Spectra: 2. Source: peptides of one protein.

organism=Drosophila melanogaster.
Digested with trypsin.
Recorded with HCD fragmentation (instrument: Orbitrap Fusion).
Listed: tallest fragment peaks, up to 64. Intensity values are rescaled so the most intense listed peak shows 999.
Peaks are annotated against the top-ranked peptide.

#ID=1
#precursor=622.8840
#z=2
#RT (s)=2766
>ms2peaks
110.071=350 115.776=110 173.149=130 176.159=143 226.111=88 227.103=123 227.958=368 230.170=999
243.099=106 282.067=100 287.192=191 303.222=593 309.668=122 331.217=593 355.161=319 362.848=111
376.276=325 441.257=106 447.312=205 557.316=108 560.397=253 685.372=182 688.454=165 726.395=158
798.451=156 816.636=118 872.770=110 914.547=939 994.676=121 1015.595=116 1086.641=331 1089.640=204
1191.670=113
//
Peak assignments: 376.28 [y1], 447.31 [y2], 560.40 [y3], 688.45 [y4], 914.55 [y6], 331.22 [b1], 557.32 [b3], 685.37 [b4], 798.45 [b5], 303.22 [a1], 227.10 [PE internal], 355.16 [PEQ internal], 230.17 [cleaved tag]
Candidate sequences:
- [TMT6plex]-TPEQLAK[TMT6plex], probability 0.99

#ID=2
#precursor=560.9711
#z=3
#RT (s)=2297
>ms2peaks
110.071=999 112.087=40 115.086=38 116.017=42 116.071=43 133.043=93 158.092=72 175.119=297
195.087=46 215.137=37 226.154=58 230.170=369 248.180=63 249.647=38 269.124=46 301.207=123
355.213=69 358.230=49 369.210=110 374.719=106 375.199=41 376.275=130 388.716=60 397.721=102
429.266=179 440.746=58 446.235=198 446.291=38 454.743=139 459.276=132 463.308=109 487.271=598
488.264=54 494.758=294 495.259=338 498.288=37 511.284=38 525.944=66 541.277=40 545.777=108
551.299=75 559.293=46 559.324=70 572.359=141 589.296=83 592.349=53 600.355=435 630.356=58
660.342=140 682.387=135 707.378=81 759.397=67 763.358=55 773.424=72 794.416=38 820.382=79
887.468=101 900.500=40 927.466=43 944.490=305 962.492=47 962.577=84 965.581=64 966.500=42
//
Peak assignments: 175.12 [y1], 559.29 [y4], 660.34 [y5], 773.42 [y6], 887.47 [y7], 944.49 [y8], 541.28 [y9 2+], 301.21 [b1], 358.23 [b2], 487.27 [b3], 600.36 [b4], 369.21 [b5 2+], 397.72 [b6 2+], 454.74 [b7 2+], 511.28 [b8 2+], 158.09 [y1-NH3], 927.47 [y8-NH3], 388.72 [b6-H2O 2+], 459.28 [a3], 572.36 [a4], 195.09 [HG internal], 215.14 [LT internal], 110.07 [H immonium], 112.09 [R-NH3 immonium], 230.17 [cleaved tag]
Candidate sequences:
- [TMT6plex]-AGELHGNLTQQQR, probability 0.99

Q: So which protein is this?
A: RNA helicase (Rs1, Q7JQN4).

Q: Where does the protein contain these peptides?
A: AGELHGNLTQQQR (430-442), TPEQLAK (658-664).

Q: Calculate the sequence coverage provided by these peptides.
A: The coverage comes to 20 of 782 residues, or 3%.